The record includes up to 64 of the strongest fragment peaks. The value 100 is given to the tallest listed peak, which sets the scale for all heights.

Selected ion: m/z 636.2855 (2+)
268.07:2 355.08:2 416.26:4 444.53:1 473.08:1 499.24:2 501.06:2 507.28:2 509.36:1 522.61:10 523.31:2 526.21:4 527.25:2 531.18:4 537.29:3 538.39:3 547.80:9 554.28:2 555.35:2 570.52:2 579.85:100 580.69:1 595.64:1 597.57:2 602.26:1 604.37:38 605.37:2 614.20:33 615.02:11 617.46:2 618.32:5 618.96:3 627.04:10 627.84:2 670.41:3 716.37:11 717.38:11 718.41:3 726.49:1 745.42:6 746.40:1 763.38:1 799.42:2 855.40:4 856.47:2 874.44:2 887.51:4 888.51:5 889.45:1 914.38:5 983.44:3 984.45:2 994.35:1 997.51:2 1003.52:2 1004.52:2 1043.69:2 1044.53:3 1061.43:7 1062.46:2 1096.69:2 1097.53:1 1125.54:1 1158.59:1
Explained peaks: y6 (670.41) | y7 (799.42) | y8 (914.38) | y9 (1061.43) | y9^2 (531.18) | y10^2 (579.85) | y9-17 (1044.53) | y9-18^2 or y9-17^2 (522.61) | parent-18^2 (627.04) | y9 13C (1062.46)
Call: IPM[+15.9949]DEYSAAMK - 99%
Mods: oxidation on M3 | Formula: C54H86N12O19S2 | Precursor mass error: -0.7 ppm | Intensity explained: 40% | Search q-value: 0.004 | Precursor neutral mass: 1270.556 Da | Stretches of unproven order: Y6-K11

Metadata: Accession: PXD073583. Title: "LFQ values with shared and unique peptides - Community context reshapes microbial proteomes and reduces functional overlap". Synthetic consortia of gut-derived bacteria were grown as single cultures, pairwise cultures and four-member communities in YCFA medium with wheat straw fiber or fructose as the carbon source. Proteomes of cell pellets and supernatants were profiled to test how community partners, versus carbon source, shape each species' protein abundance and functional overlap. Recorded for this sample: medium: YCFA medium. Cleaved with trypsin. Fragmentation method: CID. Fragment masses are of low resolution, good to about 0.5 m/z.